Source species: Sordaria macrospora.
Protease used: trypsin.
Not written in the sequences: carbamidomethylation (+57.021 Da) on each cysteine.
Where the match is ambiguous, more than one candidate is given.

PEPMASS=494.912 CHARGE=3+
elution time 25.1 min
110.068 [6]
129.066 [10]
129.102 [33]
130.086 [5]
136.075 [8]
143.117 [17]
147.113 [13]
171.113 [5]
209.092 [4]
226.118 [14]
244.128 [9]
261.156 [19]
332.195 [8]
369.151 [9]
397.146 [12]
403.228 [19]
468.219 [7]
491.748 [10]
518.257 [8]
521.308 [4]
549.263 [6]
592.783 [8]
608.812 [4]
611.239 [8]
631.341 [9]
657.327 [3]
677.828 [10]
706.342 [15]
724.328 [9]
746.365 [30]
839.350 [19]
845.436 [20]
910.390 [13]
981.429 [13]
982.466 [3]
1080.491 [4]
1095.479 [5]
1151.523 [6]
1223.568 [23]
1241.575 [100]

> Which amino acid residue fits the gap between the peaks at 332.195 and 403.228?
It works out to 71.033, which fits alanine (A) (residue mass 71.037).

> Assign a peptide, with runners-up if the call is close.
AGIGSDHVDLDAANK
Estimated probability: 99%

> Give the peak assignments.
- 129.066: b2
- 129.102: y1-H2O
- 130.086: y1-NH3
- 143.117: GI-CO internal
- 147.113: y1
- 171.113: GI internal
- 244.128: y2-NH3
- 261.156: y2
- 332.195: y3
- 397.146: GSDH internal
- 403.228: y4
- 491.748: y9^2
- 518.257: y5
- 549.263: y10^2
- 592.783: y11^2
- 631.341: y6
- 677.828: y13^2
- 706.342: y14^2
- 746.365: y7
- 845.436: y8
- 1080.491: b11
- 1151.523: b12
- 1223.568: y12-H2O
- 1241.575: y12

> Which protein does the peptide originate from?
Formate dehydrogenase (SMACR_02657, A0A8S9A2M9), residues 165 to 179.